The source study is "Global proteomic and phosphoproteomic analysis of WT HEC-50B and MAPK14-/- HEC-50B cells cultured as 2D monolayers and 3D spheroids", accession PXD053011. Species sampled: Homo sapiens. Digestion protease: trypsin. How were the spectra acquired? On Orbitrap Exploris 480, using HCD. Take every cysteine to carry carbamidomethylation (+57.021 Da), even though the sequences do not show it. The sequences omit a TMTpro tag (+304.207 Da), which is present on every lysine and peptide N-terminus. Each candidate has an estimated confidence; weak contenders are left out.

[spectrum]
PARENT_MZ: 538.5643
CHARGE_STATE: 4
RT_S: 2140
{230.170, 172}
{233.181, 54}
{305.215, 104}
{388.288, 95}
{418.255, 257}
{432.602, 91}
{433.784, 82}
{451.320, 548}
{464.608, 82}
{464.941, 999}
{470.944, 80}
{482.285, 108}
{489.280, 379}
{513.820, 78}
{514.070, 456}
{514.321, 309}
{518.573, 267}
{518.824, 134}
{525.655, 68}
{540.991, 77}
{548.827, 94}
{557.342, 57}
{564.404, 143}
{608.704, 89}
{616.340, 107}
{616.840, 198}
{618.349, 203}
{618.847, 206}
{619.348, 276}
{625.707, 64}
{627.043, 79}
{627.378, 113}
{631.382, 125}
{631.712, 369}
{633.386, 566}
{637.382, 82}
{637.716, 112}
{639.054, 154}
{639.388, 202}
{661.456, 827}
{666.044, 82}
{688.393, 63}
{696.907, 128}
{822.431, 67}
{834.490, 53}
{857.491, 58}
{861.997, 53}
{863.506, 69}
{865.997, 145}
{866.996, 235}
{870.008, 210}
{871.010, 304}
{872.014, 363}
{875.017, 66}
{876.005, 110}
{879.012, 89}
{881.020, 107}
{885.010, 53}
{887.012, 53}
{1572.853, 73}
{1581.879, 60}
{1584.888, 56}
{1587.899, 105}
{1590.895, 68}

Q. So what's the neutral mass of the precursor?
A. Computed: 2150.228 Da. Method: (m/z − 1.00728) × 4.

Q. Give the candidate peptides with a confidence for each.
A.
- KETERAS[+79.9663]PIK, secure

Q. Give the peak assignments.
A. {"cleaved tag": 305.215, "b5³⁺": 418.255, "b2²⁺": 433.784, "y1": 451.320, "precursor-H3PO4⁴⁺": 514.070, "precursor-H3PO4⁴⁺ M+1": 514.321, "b4²⁺": 548.827, "y2": 564.404, "y3": 661.456, "b7-H3PO4²⁺": 696.907}

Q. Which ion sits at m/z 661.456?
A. What appears at m/z 661.456 is y3, namely the last 3 residues (PIK), charge 1+.

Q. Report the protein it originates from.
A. Microtubule-associated protein 4 (MAP4, P27816), residues 352 to 361.

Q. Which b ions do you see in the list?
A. b2, b4 and b5.

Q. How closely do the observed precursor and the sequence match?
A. m/z (calc) = 538.5643; error = -0.1 ppm.